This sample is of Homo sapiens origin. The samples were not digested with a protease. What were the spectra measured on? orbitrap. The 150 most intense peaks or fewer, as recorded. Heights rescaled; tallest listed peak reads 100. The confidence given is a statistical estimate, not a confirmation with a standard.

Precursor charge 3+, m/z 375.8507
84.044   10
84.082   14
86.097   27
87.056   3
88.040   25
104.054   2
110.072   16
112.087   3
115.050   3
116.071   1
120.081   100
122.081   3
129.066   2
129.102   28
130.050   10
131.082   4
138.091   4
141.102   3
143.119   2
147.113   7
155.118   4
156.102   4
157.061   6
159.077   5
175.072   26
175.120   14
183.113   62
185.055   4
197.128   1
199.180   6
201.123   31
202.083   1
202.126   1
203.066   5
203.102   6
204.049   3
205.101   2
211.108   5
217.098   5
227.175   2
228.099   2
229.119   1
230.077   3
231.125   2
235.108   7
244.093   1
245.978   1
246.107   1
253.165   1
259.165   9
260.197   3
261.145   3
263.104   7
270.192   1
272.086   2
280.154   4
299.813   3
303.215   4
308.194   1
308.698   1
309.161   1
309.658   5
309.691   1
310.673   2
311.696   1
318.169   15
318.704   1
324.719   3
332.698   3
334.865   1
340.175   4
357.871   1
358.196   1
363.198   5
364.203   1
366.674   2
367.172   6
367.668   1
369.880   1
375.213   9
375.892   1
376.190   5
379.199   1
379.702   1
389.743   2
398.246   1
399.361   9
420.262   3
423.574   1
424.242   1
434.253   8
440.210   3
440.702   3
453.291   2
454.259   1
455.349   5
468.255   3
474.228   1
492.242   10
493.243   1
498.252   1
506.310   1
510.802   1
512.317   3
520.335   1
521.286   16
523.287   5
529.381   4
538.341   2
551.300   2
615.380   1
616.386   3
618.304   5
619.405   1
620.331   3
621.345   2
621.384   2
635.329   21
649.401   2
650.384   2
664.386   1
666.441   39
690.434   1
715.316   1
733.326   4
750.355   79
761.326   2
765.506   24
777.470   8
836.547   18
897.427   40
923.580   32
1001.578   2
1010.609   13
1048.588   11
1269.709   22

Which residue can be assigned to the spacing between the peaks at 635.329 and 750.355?
gap=115.026; residue=aspartate (D); residue mass=115.027

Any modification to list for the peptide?
No, none.

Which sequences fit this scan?
EVFDNSMKR - 0.99

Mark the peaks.
120.081 -> imm. F, 750.355 -> y6, 897.427 -> y7, 201.123 -> a2, 88.040 -> imm. D, 635.329 -> y5, 521.286 -> y4, 318.169 -> y5²⁺, 84.082 -> imm. K-NH3, 175.120 -> y1, 84.044 -> imm. E-H2O, 434.253 -> y3, 367.172 -> y6-NH3²⁺, 309.658 -> y5-NH3²⁺, 618.304 -> y5-NH3, 211.108 -> b2-H2O, 303.215 -> y2, 733.326 -> y6-NH3, 112.087 -> imm. R-NH3, 261.145 -> y4²⁺, 87.056 -> imm. N, 299.813 -> y7³⁺, 440.210 -> y7-H2O²⁺, 440.702 -> y7-NH3²⁺, 366.674 -> y6-H2O²⁺, 104.054 -> imm. M, 309.161 -> y5-H2O²⁺, 229.119 -> b2, 202.126 -> a2 iso1